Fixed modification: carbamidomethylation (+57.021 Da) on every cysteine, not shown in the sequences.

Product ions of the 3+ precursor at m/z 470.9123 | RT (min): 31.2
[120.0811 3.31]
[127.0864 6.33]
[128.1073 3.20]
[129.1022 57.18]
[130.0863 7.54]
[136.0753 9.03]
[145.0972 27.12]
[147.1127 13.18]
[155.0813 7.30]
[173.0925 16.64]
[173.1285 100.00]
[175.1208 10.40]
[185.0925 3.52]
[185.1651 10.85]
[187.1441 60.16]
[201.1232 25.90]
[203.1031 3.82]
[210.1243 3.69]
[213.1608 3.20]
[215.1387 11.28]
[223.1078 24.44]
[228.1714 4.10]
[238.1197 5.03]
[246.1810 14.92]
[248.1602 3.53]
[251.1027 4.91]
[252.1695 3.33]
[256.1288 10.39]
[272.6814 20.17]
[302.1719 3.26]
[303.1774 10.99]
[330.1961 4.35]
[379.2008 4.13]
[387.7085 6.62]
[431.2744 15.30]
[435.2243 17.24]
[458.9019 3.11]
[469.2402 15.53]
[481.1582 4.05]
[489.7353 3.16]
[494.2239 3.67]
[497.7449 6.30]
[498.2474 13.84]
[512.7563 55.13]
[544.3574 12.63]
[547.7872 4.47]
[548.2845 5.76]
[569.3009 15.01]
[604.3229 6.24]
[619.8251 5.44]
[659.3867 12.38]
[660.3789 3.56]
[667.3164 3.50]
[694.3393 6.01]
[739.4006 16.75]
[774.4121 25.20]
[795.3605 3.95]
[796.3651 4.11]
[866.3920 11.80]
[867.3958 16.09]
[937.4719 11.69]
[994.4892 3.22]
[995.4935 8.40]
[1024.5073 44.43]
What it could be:
- ATTISYDDIKQR (firm, 99%)
Chemical formula: C60H99N17O22
Calculated monoisotopic mass: 1409.7151 Da
Mass error: +0.0 ppm
Bond coverage: 10 of 11
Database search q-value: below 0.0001
Protein's organism: Dicentrarchus labrax
Residues the ladder does not order: A1-T2
Annotated peaks: immonium Y at 136.0753, a2 at 145.0972, b2-H2O at 155.0813, b2 at 173.0925, y1 at 175.1208, b3-H2O at 256.1288, y4++ at 272.6814, int. TIS at 302.1719, y2 at 303.1774, y5++ at 330.1961, y6-NH3++ at 379.2008, y6++ at 387.7085, y3 at 431.2744, y7++ at 469.2402, int. SYDD at 481.1582, y8++ at 512.7563, y4 at 544.3574, y9++ at 569.3009, y10++ at 619.8251, y5 at 659.3867, y6 at 774.4121, y7 at 937.4719, y8 at 1024.5073

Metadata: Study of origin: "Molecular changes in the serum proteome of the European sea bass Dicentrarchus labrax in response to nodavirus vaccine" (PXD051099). Sample species: Dicentrarchus labrax. Sample conditions: material: blood serum. Proteolysis was carried out with trypsin. MS instrument: Orbitrap Exploris 480.